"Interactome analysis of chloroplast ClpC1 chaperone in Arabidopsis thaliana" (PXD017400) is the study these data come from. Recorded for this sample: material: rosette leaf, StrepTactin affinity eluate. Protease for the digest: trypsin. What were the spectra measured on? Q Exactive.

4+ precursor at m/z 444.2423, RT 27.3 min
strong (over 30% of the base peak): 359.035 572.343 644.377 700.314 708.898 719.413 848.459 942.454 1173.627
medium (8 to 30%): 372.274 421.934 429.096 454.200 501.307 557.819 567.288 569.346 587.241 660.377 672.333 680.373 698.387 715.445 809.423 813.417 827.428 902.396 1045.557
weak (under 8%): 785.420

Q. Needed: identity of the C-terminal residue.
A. Lysine (K).

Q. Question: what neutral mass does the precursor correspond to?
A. Taking the proton mass 1.00728 off the m/z and then multiplying by 4 gives 1772.940 Da.

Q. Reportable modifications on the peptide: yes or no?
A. Modifications to report: none.

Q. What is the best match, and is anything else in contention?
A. IDEEGRIIEFAEKPK
P(correct): 99%
Also possible: none in contention

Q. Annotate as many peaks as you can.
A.
- y12²⁺, 708.898
- y11²⁺, 644.377
- y5, 572.343
- y6, 719.413
- y7, 848.459
- y4, 501.307
- b7, 813.417
- a7, 785.420

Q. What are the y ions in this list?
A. y4, y5, y6, y7, y11 and y12.